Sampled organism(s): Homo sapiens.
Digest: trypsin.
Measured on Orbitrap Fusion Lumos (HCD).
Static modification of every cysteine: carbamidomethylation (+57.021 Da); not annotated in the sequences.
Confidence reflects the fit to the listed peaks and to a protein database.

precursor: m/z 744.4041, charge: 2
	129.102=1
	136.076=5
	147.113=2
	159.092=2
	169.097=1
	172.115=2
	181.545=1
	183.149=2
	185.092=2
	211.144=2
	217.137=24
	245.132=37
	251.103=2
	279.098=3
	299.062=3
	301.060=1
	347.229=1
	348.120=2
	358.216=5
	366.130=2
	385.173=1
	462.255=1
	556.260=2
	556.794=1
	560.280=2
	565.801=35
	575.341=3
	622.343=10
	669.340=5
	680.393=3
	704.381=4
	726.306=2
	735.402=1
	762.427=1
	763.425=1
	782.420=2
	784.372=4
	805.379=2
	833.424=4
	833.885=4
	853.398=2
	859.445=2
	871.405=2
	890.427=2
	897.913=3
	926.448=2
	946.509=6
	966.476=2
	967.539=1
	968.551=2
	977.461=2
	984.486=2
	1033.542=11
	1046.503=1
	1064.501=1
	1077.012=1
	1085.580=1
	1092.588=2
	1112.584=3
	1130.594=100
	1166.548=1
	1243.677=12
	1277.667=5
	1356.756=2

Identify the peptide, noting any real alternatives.
MIIPSLEELDSLK
Confidence: confident
Other contenders: -

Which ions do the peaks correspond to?
147.113 [y1] | 347.229 [y3] | 462.255 [y4] | 575.341 [y5] | 704.381 [y6] | 833.424 [y7] | 946.509 [y8] | 1033.542 [y9] | 1130.594 [y10] | 565.801 [y10^2] | 1243.677 [y11] | 622.343 [y11^2] | 1356.756 [y12] | 245.132 [b2] | 358.216 [b3] | 129.102 [y1-H2O] | 1112.584 [y10-H2O] | 556.794 [y10-H2O^2] | 217.137 [a2] | 735.402 [precursor-H2O^2] | 183.149 [int IP-CO] | 185.092 [int PS] | 211.144 [int IP] | 556.260 [int PSLEE]

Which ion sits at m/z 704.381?
It is y6 at m/z 704.381: the last 6 residues (ELDSLK), charge 1+.

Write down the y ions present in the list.
y1, y3, y4, y5, y6, y7, y8, y9, y10, y11 and y12.

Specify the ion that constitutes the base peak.
Peak m/z 1130.594 -> y10: the last 10 residues (PSLEELDSLK), charge 1+.

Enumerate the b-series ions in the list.
b2 and b3.